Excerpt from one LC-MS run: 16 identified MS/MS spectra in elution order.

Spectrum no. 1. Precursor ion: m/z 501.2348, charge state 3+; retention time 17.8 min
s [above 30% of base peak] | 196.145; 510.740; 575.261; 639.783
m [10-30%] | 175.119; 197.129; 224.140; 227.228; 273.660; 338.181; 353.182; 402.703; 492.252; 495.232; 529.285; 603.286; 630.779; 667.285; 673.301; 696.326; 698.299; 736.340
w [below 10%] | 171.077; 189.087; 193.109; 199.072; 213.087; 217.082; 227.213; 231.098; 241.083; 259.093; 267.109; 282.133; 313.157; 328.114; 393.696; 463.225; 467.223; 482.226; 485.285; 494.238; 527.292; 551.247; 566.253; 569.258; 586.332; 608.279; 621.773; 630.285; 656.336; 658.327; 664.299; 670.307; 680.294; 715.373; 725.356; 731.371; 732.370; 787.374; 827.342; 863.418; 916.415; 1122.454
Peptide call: EHGLGNQVGM(ox)SSNR
Confidence: fairly confident
Close rivals: none in contention
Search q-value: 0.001; Protein: Transmembrane protein 205 (tmem205, A1L2F6); Precursor neutral mass: 1500.683 Da
Marked peaks: 175.119 = y1, 463.225 = y4, 667.285 = y6, 267.109 = b2, 494.238 = b5, 608.279 = b6, 736.340 = b7, 664.299 = b13++, 603.286 = y6-CH4SO, 495.232 = precursor-H2O+++

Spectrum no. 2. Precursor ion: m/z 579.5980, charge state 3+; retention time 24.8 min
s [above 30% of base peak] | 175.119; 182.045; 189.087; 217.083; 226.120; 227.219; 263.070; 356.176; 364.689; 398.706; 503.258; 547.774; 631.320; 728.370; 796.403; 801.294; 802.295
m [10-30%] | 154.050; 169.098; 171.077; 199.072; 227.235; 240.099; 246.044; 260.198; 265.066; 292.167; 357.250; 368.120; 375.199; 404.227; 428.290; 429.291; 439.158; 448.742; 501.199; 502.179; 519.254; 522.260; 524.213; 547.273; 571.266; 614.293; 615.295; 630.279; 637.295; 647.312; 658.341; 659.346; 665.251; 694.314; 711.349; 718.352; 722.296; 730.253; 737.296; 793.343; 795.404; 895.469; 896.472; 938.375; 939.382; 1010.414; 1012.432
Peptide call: SEYKADEDAPQQAER
Confidence: confident
Close rivals: none in contention
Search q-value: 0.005; Protein: Heterogeneous nuclear ribonucleoprotein U-like protein 1 (hnrnpul1l, A0A8M1RF06); Precursor neutral mass: 1735.772 Da
Marked peaks: 175.119 = y1, 375.199 = y3, 503.258 = y4, 631.320 = y5, 728.370 = y6, 364.689 = y6++, 217.083 = b2, 938.375 = b8, 614.293 = y5-NH3, 711.349 = y6-NH3, 356.176 = y6-NH3++, 199.072 = b2-H2O, 189.087 = a2, 939.382 = b8 iso1
Apparently also in the isolation window: DM(ox)VHDDAPLK/2 at m/z 578.77, with 260.198 = y2, 263.070 = b2, 357.250 = y3, 428.290 = y4, 658.341 = y6, 795.404 = y7

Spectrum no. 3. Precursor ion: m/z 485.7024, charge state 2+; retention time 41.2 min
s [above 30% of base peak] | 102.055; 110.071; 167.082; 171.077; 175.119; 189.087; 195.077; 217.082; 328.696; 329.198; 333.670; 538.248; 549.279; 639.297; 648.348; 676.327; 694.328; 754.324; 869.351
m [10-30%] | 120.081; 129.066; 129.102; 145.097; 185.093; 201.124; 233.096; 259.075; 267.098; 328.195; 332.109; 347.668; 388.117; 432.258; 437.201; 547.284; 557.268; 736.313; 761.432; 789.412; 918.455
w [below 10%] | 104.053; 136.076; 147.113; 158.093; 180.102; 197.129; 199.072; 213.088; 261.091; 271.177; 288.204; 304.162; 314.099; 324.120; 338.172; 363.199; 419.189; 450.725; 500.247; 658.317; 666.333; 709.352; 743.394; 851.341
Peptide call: TDDTTC[+45.9877]LR
Confidence: fairly confident
Close rivals: none in contention
Protein: Uncharacterized protein LOC571939 precursor (LRBL, A7MBZ3); Precursor neutral mass: 969.390 Da
Marked peaks: 175.119 = y1, 288.204 = y2, 437.201 = y3, 538.248 = y4, 639.297 = y5, 754.324 = y6, 869.351 = y7, 217.082 = b2, 332.109 = b3, 158.093 = y1-NH3, 271.177 = y2-NH3, 419.189 = y3-H2O, 736.313 = y6-H2O, 851.341 = y7-H2O, 199.072 = b2-H2O, 314.099 = b3-H2O, 189.087 = a2
Apparently also in the isolation window: LRDDGHIVWSTR/3 at m/z 485.59, with 363.199 = y3, 500.247 = b4, 549.279 = y4, 557.268 = b5, 648.348 = y5, 694.328 = b6, 761.432 = y6

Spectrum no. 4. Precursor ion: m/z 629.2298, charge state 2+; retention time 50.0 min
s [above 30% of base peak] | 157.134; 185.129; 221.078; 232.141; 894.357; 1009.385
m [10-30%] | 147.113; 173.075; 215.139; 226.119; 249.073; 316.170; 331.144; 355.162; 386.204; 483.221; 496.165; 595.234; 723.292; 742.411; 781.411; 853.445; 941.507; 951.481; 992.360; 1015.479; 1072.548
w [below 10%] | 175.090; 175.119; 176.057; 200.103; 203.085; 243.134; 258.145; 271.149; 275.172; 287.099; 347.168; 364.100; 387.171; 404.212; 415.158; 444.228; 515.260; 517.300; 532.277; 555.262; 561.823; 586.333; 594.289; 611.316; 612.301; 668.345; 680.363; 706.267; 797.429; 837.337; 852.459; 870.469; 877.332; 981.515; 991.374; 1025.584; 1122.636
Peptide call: C[+45.9877]VDGNQVC[+45.9877]DGR
Confidence: fairly confident
Close rivals: none in contention
Protein: Uncharacterized protein si:dkey-88l16.3 isoform X1 (si:dkey-88l16.3, A0AC58GLH5); Precursor neutral mass: 1256.445 Da
Marked peaks: 175.119 = y1, 232.141 = y2, 347.168 = y3, 496.165 = y4, 595.234 = y5, 723.292 = y6, 837.337 = y7, 894.357 = y8, 1009.385 = y9, 249.073 = b2, 364.100 = b3, 706.267 = y6-NH3, 877.332 = y8-NH3, 991.374 = y9-H2O, 992.360 = y9-NH3, 221.078 = a2, 287.099 = DGN internal, 415.158 = DGNQ internal
Apparently also in the isolation window: AIMAQLPQEQK/2 at m/z 628.84, with 147.113 = y1, 185.129 = b2, 275.172 = y2, 316.170 = b3, 404.212 = y3, 532.277 = y4, 742.411 = y6, 870.469 = y7, 941.507 = y8, 1072.548 = y9

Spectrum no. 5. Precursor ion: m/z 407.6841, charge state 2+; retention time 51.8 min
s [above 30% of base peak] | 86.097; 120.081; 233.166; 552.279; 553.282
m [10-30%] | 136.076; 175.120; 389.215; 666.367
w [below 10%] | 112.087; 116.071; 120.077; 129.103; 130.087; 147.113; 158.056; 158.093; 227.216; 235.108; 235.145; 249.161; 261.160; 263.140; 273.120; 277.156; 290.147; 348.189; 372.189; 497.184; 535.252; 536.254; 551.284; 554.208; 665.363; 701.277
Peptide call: LFGC[+45.9877]SNK
Confidence: fairly confident
Close rivals: none in contention
Precursor neutral mass: 813.354 Da
Marked peaks: 147.113 = y1, 348.189 = y3, 497.184 = y4, 701.277 = y6, 261.160 = b2, 554.208 = b5, 129.103 = y1-H2O, 130.087 = y1-NH3, 233.166 = a2, 86.097 = immonium L/I, 120.081 = immonium F

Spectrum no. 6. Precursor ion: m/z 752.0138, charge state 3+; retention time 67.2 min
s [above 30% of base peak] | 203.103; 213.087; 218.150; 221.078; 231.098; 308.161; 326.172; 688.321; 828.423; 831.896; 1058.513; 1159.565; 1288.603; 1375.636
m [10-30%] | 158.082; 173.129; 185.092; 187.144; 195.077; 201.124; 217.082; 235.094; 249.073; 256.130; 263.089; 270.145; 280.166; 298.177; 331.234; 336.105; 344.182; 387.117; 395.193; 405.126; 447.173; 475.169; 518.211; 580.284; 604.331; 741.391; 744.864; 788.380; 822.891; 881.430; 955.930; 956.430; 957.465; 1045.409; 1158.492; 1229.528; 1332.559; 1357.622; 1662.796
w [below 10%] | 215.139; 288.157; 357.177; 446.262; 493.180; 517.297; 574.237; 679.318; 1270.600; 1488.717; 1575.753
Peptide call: ETIC[+45.9877]VSSISETTESHSADIAK
Confidence: fairly confident
Close rivals: none in contention
Protein: A kinase (PRKA) anchor protein 12b (akap12b, A0A0R4IC31); Precursor neutral mass: 2253.020 Da
Marked peaks: 218.150 = y2, 331.234 = y3, 446.262 = y4, 517.297 = y5, 604.331 = y6, 741.391 = y7, 828.423 = y8, 957.465 = y9, 1058.513 = y10, 1159.565 = y11, 580.284 = y11++, 1288.603 = y12, 1375.636 = y13, 688.321 = y13++, 1488.717 = y14, 744.864 = y14++, 1575.753 = y15, 788.380 = y15++, 1662.796 = y16, 831.896 = y16++, 881.430 = y17++, 955.930 = y18++, 231.098 = b2, 344.182 = b3, 493.180 = b4, 201.124 = y2-NH3, 1270.600 = y12-H2O, 1357.622 = y13-H2O, 679.318 = y13-H2O++, 822.891 = y16-H2O++, 213.087 = b2-H2O, 326.172 = b3-H2O, 475.169 = b4-H2O, 574.237 = b5-H2O, 203.103 = a2, 187.144 = TI-CO internal, 215.139 = TI internal, 217.082 = SE internal, 221.078 = C[+45.9877]V-CO internal, 235.094 = IC[+45.9877]-CO internal, 249.073 = C[+45.9877]V internal, 263.089 = IC[+45.9877] internal, 270.145 = SSI-H2O internal, 288.157 = SSI internal, 336.105 = C[+45.9877]VS internal, 956.430 = y18++ iso1

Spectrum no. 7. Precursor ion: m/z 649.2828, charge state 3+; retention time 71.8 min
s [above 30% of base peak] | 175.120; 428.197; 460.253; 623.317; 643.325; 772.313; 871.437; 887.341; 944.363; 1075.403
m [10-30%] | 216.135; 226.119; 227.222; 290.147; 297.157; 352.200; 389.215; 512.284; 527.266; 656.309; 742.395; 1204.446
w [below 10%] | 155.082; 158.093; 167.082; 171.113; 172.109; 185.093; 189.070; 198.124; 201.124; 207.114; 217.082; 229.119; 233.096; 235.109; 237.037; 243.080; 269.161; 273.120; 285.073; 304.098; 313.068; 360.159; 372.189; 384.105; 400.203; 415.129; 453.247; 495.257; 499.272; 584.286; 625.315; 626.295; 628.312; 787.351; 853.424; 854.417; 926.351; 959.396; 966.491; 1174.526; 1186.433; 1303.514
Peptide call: SKPGAAMVEMGDC[+45.9877]YAVDR
Confidence: fairly confident
Close rivals: none in contention
Precursor neutral mass: 1944.827 Da
Marked peaks: 175.120 = y1, 290.147 = y2, 389.215 = y3, 460.253 = y4, 623.317 = y5, 772.313 = y6, 887.341 = y7, 944.363 = y8, 1075.403 = y9, 1204.446 = y10, 1303.514 = y11, 216.135 = b2, 512.284 = b6, 643.325 = b7, 742.395 = b8, 871.437 = b9, 1174.526 = b12, 158.093 = y1-NH3, 273.120 = y2-NH3, 372.189 = y3-NH3, 926.351 = y8-H2O, 1186.433 = y10-H2O, 198.124 = b2-H2O, 352.200 = b4-H2O, 495.257 = b6-NH3, 625.315 = b7-H2O, 626.295 = b7-NH3, 853.424 = b9-H2O, 854.417 = b9-NH3, 155.082 = PG internal, 171.113 = AV internal, 189.070 = MG internal, 201.124 = VE-CO internal, 207.114 = YA-CO internal, 226.119 = PGA internal, 229.119 = VE internal, 235.109 = YA internal, 285.073 = C[+45.9877]Y-CO internal, 297.157 = PGAA internal, 304.098 = MGD internal, 313.068 = C[+45.9877]Y internal, 360.159 = MVE internal, 384.105 = C[+45.9877]YA internal, 428.197 = PGAAM internal, 527.266 = PGAAMV internal

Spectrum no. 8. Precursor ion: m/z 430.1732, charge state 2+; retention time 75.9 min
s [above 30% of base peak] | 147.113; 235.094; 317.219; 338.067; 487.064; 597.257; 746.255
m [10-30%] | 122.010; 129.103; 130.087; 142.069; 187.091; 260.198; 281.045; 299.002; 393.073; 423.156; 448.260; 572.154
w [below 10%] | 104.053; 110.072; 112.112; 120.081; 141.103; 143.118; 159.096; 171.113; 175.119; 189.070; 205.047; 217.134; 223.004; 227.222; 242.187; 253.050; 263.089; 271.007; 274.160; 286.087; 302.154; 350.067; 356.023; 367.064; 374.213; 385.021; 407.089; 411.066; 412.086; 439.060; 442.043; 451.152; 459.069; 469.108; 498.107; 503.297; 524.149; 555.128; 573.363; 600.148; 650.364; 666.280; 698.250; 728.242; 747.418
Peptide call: LC[+45.9877]C[+45.9877]MGIK
Confidence: fairly confident
Close rivals: none in contention
Precursor neutral mass: 858.332 Da
Marked peaks: 147.113 = y1, 260.198 = y2, 317.219 = y3, 448.260 = y4, 597.257 = y5, 746.255 = y6, 263.089 = b2, 412.086 = b3, 600.148 = b5, 129.103 = y1-H2O, 130.087 = y1-NH3, 242.187 = y2-H2O, 235.094 = a2, 572.154 = a5, 143.118 = GI-CO internal, 171.113 = GI internal, 189.070 = MG internal, 253.050 = C[+45.9877]M-CO internal, 271.007 = C[+45.9877]C[+45.9877]-CO internal, 281.045 = C[+45.9877]M internal, 299.002 = C[+45.9877]C[+45.9877] internal, 302.154 = MGI internal, 338.067 = C[+45.9877]MG internal, 451.152 = C[+45.9877]MGI internal, 487.064 = C[+45.9877]C[+45.9877]MG internal, 104.053 = immonium M

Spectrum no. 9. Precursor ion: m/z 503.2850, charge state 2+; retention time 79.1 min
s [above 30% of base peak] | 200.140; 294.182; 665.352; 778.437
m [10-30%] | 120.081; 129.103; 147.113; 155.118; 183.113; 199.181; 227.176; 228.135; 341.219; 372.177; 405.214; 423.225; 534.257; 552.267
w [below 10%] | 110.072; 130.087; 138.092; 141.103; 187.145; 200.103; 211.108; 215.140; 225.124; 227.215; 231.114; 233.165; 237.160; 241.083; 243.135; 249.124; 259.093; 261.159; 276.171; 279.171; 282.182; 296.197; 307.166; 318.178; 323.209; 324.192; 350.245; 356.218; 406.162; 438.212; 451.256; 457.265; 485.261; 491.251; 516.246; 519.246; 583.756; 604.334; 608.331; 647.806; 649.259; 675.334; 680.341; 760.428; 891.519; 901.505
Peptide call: NLLIEEFK
Confidence: confident
Close rivals: none in contention
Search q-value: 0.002; Protein: E3 ubiquitin-protein ligase makorin-2 (mkrn2, Q9DFG8); Precursor neutral mass: 1004.555 Da
Marked peaks: 147.113 = y1, 294.182 = y2, 423.225 = y3, 552.267 = y4, 665.352 = y5, 778.437 = y6, 891.519 = y7, 228.135 = b2, 341.219 = b3, 129.103 = y1-H2O, 130.087 = y1-NH3, 276.171 = y2-H2O, 405.214 = y3-H2O, 534.257 = y4-H2O, 760.428 = y6-H2O, 211.108 = b2-NH3, 323.209 = b3-H2O, 324.192 = b3-NH3, 200.140 = a2, 199.181 = LL-CO internal, 215.140 = IE-CO internal, 225.124 = IE-H2O internal, 227.176 = LL internal, 241.083 = EE-H2O internal, 243.135 = IE internal, 259.093 = EE internal, 356.218 = LIE internal, 372.177 = IEE internal, 406.162 = EEF internal, 485.261 = LIEE internal, 519.246 = IEEF internal, 120.081 = immonium F

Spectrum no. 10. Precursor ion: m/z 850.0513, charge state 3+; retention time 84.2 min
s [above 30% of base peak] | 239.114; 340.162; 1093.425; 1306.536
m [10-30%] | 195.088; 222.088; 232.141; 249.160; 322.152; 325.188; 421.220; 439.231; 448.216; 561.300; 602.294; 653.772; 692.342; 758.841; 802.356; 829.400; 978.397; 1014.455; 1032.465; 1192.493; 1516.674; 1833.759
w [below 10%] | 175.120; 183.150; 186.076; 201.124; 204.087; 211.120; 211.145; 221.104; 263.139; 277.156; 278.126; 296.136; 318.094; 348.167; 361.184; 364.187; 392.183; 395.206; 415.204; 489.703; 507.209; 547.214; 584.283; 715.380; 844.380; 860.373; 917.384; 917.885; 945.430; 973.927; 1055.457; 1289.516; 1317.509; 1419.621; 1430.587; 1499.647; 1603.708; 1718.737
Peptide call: THTVYIDDSPINVDC[+45.9877]HMISEGR
Confidence: fairly confident
Close rivals: none in contention
Protein: Microfibril-associated glycoprotein 4-like (LOC100334800, A0A2R8PYX8); Precursor neutral mass: 2547.132 Da
Marked peaks: 175.120 = y1, 232.141 = y2, 361.184 = y3, 448.216 = y4, 561.300 = y5, 692.342 = y6, 829.400 = y7, 415.204 = y7++, 978.397 = y8, 489.703 = y8++, 1093.425 = y9, 547.214 = y9++, 1192.493 = y10, 1306.536 = y11, 653.772 = y11++, 1419.621 = y12, 1516.674 = y13, 758.841 = y13++, 1603.708 = y14, 802.356 = y14++, 1718.737 = y15, 1833.759 = y16, 917.384 = y16++, 973.927 = y17++, 1055.457 = y18++, 239.114 = b2, 340.162 = b3, 439.231 = b4, 602.294 = b5, 715.380 = b6, 945.430 = b8, 1032.465 = b9, 860.373 = b15++, 1289.516 = y11-NH3, 1499.647 = y13-NH3, 221.104 = b2-H2O, 322.152 = b3-H2O, 421.220 = b4-H2O, 584.283 = b5-H2O, 1014.455 = b9-H2O, 211.120 = a2, 844.380 = precursor-NH3+++, 183.150 = PI-CO internal, 201.124 = TV internal, 211.145 = PI internal, 249.160 = YI-CO internal, 263.139 = VY internal, 277.156 = YI internal, 318.094 = DDS internal, 325.188 = PIN internal, 364.187 = TVY internal, 392.183 = YID internal, 507.209 = YIDD internal, 917.885 = y16++ iso1

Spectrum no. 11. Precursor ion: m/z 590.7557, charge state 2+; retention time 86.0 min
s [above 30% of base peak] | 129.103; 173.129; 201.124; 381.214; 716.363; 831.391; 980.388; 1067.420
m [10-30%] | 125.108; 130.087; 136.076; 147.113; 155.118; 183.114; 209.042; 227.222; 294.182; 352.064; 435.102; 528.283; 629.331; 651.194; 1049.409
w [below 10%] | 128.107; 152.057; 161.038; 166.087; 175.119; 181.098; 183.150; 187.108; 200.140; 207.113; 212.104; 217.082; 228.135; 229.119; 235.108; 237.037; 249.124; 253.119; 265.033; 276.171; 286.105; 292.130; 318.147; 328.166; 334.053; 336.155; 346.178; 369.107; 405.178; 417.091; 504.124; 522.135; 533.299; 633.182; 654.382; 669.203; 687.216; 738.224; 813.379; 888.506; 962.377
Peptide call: LSC[+45.9877]DSTFSFK
Confidence: fairly confident
Close rivals: none in contention
Protein: Zygote arrest protein 1 (zar1, Q7T3T8); Precursor neutral mass: 1179.497 Da
Marked peaks: 147.113 = y1, 294.182 = y2, 381.214 = y3, 528.283 = y4, 629.331 = y5, 716.363 = y6, 831.391 = y7, 980.388 = y8, 1067.420 = y9, 201.124 = b2, 129.103 = y1-H2O, 130.087 = y1-NH3, 276.171 = y2-H2O, 813.379 = y7-H2O, 962.377 = y8-H2O, 1049.409 = y9-H2O, 183.114 = b2-H2O, 173.129 = a2, 207.113 = FS-CO internal, 209.042 = SC[+45.9877]-CO internal, 235.108 = FS internal, 237.037 = SC[+45.9877] internal, 249.124 = TF internal, 265.033 = C[+45.9877]D internal, 318.147 = STF-H2O internal, 334.053 = SC[+45.9877]D-H2O internal, 336.155 = STF internal, 352.064 = SC[+45.9877]D internal

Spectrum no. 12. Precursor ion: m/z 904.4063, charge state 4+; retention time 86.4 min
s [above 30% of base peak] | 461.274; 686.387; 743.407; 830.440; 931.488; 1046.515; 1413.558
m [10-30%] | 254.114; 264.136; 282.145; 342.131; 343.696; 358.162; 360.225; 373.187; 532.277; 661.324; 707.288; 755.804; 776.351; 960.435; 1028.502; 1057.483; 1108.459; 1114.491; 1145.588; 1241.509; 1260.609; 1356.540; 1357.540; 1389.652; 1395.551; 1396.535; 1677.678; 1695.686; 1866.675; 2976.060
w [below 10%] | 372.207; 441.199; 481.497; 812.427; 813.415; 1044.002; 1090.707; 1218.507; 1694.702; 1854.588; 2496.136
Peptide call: EETVNSHNSQDDGPPSPSSFLEDVDTSGPQTGGVK
Confidence: fairly confident
Close rivals: none in contention
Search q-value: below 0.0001; Protein: Eukaryotic translation initiation factor 4E transporter isoform X1 (eif4enif1, A0AC58JRD3); Precursor neutral mass: 3613.596 Da
Marked peaks: 360.225 = y4, 461.274 = y5, 686.387 = y7, 343.696 = y7++, 743.407 = y8, 372.207 = y8++, 830.440 = y9, 931.488 = y10, 1046.515 = y11, 1145.588 = y12, 1260.609 = y13, 1389.652 = y14, 1241.509 = b11, 1356.540 = b12, 1413.558 = b13, 707.288 = b13++, 755.804 = b14++, 1694.702 = b16, 812.427 = y9-H2O, 813.415 = y9-NH3, 1028.502 = y11-H2O, 1044.002 = y21-H2O++, 342.131 = b3-H2O, 441.199 = b4-H2O, 1108.459 = b10-H2O, 1395.551 = b13-H2O, 1396.535 = b13-NH3, 1677.678 = b16-NH3, 264.136 = PPS-H2O internal, 282.145 = PPS internal, 358.162 = LED internal, 532.277 = PSSFL internal, 661.324 = PSSFLE internal, 1357.540 = b12 iso1

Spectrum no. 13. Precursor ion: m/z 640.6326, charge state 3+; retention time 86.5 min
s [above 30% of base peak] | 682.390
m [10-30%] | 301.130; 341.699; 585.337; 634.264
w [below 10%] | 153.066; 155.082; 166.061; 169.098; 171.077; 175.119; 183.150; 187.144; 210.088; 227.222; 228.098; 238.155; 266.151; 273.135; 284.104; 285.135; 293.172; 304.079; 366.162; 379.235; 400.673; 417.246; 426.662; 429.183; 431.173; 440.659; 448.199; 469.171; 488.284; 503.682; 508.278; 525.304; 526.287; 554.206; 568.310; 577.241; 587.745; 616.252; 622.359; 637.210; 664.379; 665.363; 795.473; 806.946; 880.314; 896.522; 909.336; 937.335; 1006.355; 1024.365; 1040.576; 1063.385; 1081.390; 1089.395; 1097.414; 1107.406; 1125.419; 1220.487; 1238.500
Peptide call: YHFEGPC[+45.9877]GSTLPPALER
Confidence: fairly confident
Close rivals: none in contention
Protein: NAD-dependent protein deacylase sirtuin-5, mitochondrial (sirt5, Q6DHI5); Precursor neutral mass: 1918.876 Da
Marked peaks: 175.119 = y1, 417.246 = y3, 488.284 = y4, 585.337 = y5, 293.172 = y5++, 682.390 = y6, 341.699 = y6++, 795.473 = y7, 896.522 = y8, 1040.576 = y10, 301.130 = b2, 448.199 = b3, 577.241 = b4, 634.264 = b5, 366.162 = b6++, 880.314 = b7, 440.659 = b7++, 937.335 = b8, 469.171 = b8++, 1024.365 = b9, 1125.419 = b10, 1238.500 = b11, 568.310 = y5-NH3, 664.379 = y6-H2O, 665.363 = y6-NH3, 616.252 = b5-H2O, 1006.355 = b9-H2O, 503.682 = b9-H2O++, 1107.406 = b10-H2O, 554.206 = b10-H2O++, 1220.487 = b11-H2O, 273.135 = a2, 909.336 = a8, 1097.414 = a10, 155.082 = GP internal, 169.098 = PA internal, 266.151 = PPA internal, 285.135 = HF internal, 304.079 = GPC[+45.9877] internal, 379.235 = LPPA internal, 508.278 = PPALE internal

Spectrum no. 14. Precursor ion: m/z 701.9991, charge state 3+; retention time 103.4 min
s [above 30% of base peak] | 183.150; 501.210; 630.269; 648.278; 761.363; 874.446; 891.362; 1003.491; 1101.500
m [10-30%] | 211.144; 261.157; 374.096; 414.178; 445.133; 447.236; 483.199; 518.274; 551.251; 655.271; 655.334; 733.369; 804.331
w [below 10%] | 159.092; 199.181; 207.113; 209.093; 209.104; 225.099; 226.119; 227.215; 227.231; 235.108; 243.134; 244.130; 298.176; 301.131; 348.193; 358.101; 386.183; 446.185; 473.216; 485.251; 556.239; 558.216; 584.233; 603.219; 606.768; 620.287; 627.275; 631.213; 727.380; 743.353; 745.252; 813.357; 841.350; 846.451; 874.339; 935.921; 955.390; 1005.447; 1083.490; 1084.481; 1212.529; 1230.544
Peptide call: [+42.0106]-AYHSFLLEPISC[+45.9877]HAWNK
Confidence: fairly confident
Close rivals: none in contention
Protein: Actin-related protein 2/3 complex subunit (arpc1b, Q7T372); Precursor neutral mass: 2102.975 Da
Marked peaks: 261.157 = y2, 447.236 = y3, 518.274 = y4, 655.334 = y5, 804.331 = y6, 891.362 = y7, 446.185 = y7++, 1101.500 = y9, 551.251 = y9++, 1230.544 = y10, 414.178 = b3, 501.210 = b4, 648.278 = b5, 761.363 = b6, 874.446 = b7, 1003.491 = b8, 244.130 = y2-NH3, 874.339 = y7-NH3, 1083.490 = y9-H2O, 1084.481 = y9-NH3, 1212.529 = y10-H2O, 606.768 = y10-H2O++, 483.199 = b4-H2O, 630.269 = b5-H2O, 743.353 = b6-H2O, 386.183 = a3, 473.216 = a4, 620.287 = a5, 733.369 = a6, 846.451 = a7, 183.150 = PI-CO internal, 207.113 = SF-CO internal, 209.104 = HA internal, 211.144 = PI internal, 225.099 = HS internal, 235.108 = SF internal, 243.134 = LE internal, 298.176 = PIS internal, 301.131 = YH internal, 348.193 = SFL internal, 358.101 = C[+45.9877]HA internal, 374.096 = SC[+45.9877]H internal, 445.133 = SC[+45.9877]HA internal, 485.251 = HSFL internal, 584.233 = PISC[+45.9877]H internal, 655.271 = PISC[+45.9877]HA internal, 159.092 = immonium W

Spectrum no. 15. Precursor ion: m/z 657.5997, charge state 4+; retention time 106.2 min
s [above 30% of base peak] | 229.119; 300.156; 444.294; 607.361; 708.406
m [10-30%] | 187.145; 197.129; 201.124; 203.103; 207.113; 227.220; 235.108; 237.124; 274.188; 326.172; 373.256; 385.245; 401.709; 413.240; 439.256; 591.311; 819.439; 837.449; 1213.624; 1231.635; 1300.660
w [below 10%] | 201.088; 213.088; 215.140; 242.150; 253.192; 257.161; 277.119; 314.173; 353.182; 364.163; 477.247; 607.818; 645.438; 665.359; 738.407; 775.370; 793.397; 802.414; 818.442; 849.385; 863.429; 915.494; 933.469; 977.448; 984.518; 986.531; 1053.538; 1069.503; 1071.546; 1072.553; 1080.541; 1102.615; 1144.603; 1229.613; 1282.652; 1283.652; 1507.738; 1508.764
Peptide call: VEALPVELPEHIASASFETYAVVR
Confidence: confident
Close rivals: none in contention
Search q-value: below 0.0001; Precursor neutral mass: 2626.370 Da
Marked peaks: 274.188 = y2, 373.256 = y3, 444.294 = y4, 607.361 = y5, 708.406 = y6, 837.449 = y7, 984.518 = y8, 1071.546 = y9, 1229.613 = y11, 1300.660 = y12, 229.119 = b2, 300.156 = b3, 413.240 = b4, 738.407 = b7, 257.161 = y2-NH3, 819.439 = y7-H2O, 1053.538 = y9-H2O, 1282.652 = y12-H2O, 201.124 = a2, 385.245 = a4, 197.129 = PV internal, 201.088 = EA internal, 207.113 = SF-CO internal, 235.108 = SF internal, 277.119 = FE internal, 314.173 = EAL internal, 326.172 = PVE internal, 364.163 = PEH internal, 439.256 = LPVE internal, 477.247 = LPEH internal, 1072.553 = y9 iso1, 1283.652 = y12-H2O iso1

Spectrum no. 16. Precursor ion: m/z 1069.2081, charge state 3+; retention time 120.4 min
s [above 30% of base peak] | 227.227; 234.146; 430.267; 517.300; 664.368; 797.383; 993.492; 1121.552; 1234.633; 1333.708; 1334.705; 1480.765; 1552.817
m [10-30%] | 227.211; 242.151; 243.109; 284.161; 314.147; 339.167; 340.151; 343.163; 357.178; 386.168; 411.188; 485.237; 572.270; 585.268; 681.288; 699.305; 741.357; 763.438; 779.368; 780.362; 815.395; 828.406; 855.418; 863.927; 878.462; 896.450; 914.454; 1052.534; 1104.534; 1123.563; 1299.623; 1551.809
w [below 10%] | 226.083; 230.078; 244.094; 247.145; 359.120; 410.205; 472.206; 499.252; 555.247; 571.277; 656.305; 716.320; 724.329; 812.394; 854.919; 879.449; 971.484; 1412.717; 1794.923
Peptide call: QIDAGSGSVVGVNDLNQAFVLQDDVFSPVSK
Confidence: confident
Close rivals: none in contention
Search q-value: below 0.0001; Protein: Fish-egg lectin-like isoform X1 (si:ch211-251f6.7, A0AC58GIX1); Precursor neutral mass: 3204.602 Da
Marked peaks: 234.146 = y2, 430.267 = y4, 517.300 = y5, 664.368 = y6, 763.438 = y7, 878.462 = y8, 993.492 = y9, 1121.552 = y10, 1234.633 = y11, 1333.708 = y12, 1480.765 = y13, 1551.809 = y14, 242.151 = b2, 357.178 = b3, 485.237 = b5, 572.270 = b6, 716.320 = b8, 815.395 = b9, 914.454 = b10, 971.484 = b11, 1299.623 = b14, 1412.717 = b15, 1104.534 = y10-NH3, 339.167 = b3-H2O, 340.151 = b3-NH3, 410.205 = b4-H2O, 411.188 = b4-NH3, 555.247 = b6-NH3, 797.383 = b9-H2O, 896.450 = b10-H2O, 1052.534 = b12-H2O, 230.078 = ND internal, 243.109 = NQ internal, 244.094 = QD internal, 247.145 = FV internal, 284.161 = SPV internal, 314.147 = NQA internal, 343.163 = NDL internal, 359.120 = QDD internal, 386.168 = GVND internal, 472.206 = LQDD internal, 1334.705 = y12 iso1

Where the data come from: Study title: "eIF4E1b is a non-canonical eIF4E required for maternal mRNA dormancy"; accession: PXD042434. The sample under study is from Danio rerio. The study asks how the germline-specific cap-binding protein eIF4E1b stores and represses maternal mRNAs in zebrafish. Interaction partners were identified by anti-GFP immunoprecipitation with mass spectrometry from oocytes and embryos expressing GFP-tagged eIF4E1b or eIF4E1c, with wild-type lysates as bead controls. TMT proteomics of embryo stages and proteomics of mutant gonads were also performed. The protease here was trypsin. Ion dissociation was performed by HCD.